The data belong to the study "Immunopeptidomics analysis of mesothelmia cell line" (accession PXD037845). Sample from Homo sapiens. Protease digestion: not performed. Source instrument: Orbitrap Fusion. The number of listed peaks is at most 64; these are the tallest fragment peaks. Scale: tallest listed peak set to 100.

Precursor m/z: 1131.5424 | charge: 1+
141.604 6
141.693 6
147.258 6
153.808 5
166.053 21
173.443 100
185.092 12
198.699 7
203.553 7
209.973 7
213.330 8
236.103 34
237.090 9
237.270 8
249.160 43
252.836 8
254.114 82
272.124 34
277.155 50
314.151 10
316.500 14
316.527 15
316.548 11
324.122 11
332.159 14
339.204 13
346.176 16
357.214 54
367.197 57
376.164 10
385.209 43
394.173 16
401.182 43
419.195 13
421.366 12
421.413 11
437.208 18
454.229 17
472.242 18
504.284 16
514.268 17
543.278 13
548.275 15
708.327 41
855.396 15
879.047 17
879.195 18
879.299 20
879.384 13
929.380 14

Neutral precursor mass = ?
From (m/z − 1.00728) × 1 we get 1130.535 Da.

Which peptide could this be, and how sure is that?
1. YIFPSSISAM[+15.9949]: 99%

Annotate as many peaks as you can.
166.053 is y1 | 237.090 is y2 | 324.122 is y3 | 437.208 is y4 | 708.327 is y7 | 855.396 is y8 | 277.155 is b2 | 419.195 is y4-H2O | 249.160 is a2